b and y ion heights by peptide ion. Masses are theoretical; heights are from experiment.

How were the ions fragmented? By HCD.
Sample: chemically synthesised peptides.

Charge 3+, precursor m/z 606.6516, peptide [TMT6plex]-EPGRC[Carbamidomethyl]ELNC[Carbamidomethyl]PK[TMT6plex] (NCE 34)
<pre>
237.168[7.0] [y2²⁺]
335.198[15.0] [b4²⁺]
359.213[72.0] [b1]
376.276[34.0] [y1]
415.213[3.0] [b5²⁺]
456.266[3.0] [b2]
473.328[100.0] [y2]
479.734[16.0] [b6²⁺]
495.268[1.0] [y6²⁺]
513.287[12.0] [b3]
536.276[4.0] [b7²⁺]
593.298[14.0] [b8²⁺]
633.359[22.0] [y3]
669.388[3.0] [b4]
673.313[9.0] [b9²⁺]
681.845[2.0] [y9²⁺]
730.371[89.0] [y10²⁺]
747.402[20.0] [y4]
829.419[1.0] [b5]
860.486[12.0] [y5]
958.461[5.0] [b6]
989.529[4.0] [y6]
1071.545[3.0] [b7]
1149.559[6.0] [y7]
1185.588[7.0] [b8]
1345.619[3.0] [b9]
1459.735[2.0] [y10]
</pre>

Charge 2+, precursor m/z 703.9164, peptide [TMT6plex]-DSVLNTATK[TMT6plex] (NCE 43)
<pre>
345.197[70.0] [b1]
376.276[69.0] [y1]
432.229[100.0] [b2]
477.323[44.0] [y2]
531.298[80.0] [b3]
548.361[34.0] [y3]
644.382[52.0] [b4]
649.408[24.0] [y4]
758.425[41.0] [b5]
763.451[33.0] [y5]
859.472[17.0] [b6]
876.535[18.0] [y6]
930.509[14.0] [b7]
1062.636[9.0] [y8]
</pre>

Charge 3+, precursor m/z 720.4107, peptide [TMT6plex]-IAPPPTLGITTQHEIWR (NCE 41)
<pre>
175.119[12.0] [y1]
343.254[17.0] [b1]
361.198[5.0] [y2]
370.696[2.0] [y5²⁺]
414.291[100.0] [b2]
474.282[8.0] [y3]
511.344[15.0] [b3]
603.325[8.0] [y4]
608.397[1.0] [b4]
740.384[11.0] [y5]
806.497[9.0] [b6]
868.442[7.0] [y6]
969.490[8.0] [y7]
976.603[5.0] [b8]
1070.538[10.0] [y8]
1183.622[1.0] [y9]
1240.643[8.0] [y10]
</pre>

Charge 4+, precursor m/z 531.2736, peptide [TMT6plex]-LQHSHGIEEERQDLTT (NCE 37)
<pre>
120.066[27.0] [y1]
221.113[6.0] [y2]
304.690[5.0] [b3²⁺]
343.254[4.0] [b1]
348.206[6.0] [b4²⁺]
416.735[7.0] [b5²⁺]
445.246[19.0] [b6²⁺]
471.313[13.0] [b2]
501.788[7.0] [b7²⁺]
515.937[1.0] [b11³⁺]
558.623[2.0] [b12³⁺]
566.309[5.0] [b8²⁺]
596.966[100.0] [b13³⁺]
608.372[12.0] [b3]
630.830[4.0] [b9²⁺]
634.660[11.0] [b14³⁺]
645.812[2.0] [y11²⁺]
668.343[2.0] [b15³⁺]
695.404[13.0] [b4]
894.945[8.0] [b13²⁺]
</pre>

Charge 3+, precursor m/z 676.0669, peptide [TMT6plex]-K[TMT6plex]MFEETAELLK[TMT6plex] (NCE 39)
<pre>
294.218[16.0] [b1²⁺]
359.738[21.0] [b2²⁺]
376.276[100.0] [y1]
433.272[21.0] [b3²⁺]
489.360[87.0] [y2]
497.793[48.0] [b4²⁺]
562.315[63.0] [b5²⁺]
587.428[10.0] [b1]
602.444[54.0] [y3]
612.839[61.0] [b6²⁺]
648.357[50.0] [b7²⁺]
712.878[79.0] [b8²⁺]
718.469[5.0] [b2]
731.486[33.0] [y4]
769.420[17.0] [b9²⁺]
802.524[26.0] [y5]
825.962[4.0] [b10²⁺]
865.537[4.0] [b3]
903.571[14.0] [y6]
994.580[5.0] [b4]
1032.614[8.0] [y7]
1123.622[7.0] [b5]
1224.670[3.0] [b6]
1295.707[2.0] [b7]
1308.725[2.0] [y9]
1424.750[6.0] [b8]
</pre>

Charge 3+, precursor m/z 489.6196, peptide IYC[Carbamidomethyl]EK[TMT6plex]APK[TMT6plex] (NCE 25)
<pre>
237.168[6.0] [y2²⁺]
277.155[15.0] [b2]
376.276[6.0] [y1]
437.185[6.0] [b3]
451.315[16.0] [y4²⁺]
462.247[14.0] [b5²⁺]
473.328[92.0] [y2]
497.765[14.0] [b6²⁺]
515.837[25.0] [y5²⁺]
544.366[17.0] [y3]
566.228[1.0] [b4]
595.852[100.0] [y6²⁺]
677.384[24.0] [y7²⁺]
994.523[2.0] [b6]
</pre>

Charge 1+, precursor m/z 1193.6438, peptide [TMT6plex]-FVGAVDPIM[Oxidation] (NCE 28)
<pre>
166.053[1.0] [y1]
376.190[9.0] [y3]
377.239[8.0] [b1]
476.307[13.0] [b2]
491.217[4.0] [y4]
533.328[5.0] [b3]
604.366[16.0] [b4]
703.434[28.0] [b5]
718.344[2.0] [y7]
818.461[100.0] [b6]
915.514[2.0] [b7]
1028.598[5.0] [b8]
</pre>

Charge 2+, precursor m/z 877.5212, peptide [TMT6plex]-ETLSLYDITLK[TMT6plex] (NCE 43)
<pre>
359.213[87.0] [b1]
376.276[92.0] [y1]
460.260[100.0] [b2]
489.360[44.0] [y2]
573.345[56.0] [b3]
590.407[44.0] [y3]
660.377[97.0] [b4]
703.492[38.0] [y4]
773.461[33.0] [b5]
818.518[15.0] [y5]
936.524[11.0] [b6]
981.582[12.0] [y6]
1051.551[68.0] [b7]
1094.666[5.0] [y7]
1164.635[9.0] [b8]
1181.698[8.0] [y8]
1265.683[7.0] [b9]
1294.782[3.0] [y9]
</pre>

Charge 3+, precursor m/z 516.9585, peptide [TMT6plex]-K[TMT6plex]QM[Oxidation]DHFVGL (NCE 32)
<pre>
132.102[4.0] [y1]
189.123[7.0] [y2]
288.192[5.0] [y3]
489.278[21.0] [b4²⁺]
557.808[100.0] [b5²⁺]
631.342[21.0] [b6²⁺]
680.876[3.0] [b7²⁺]
709.387[3.0] [b8²⁺]
</pre>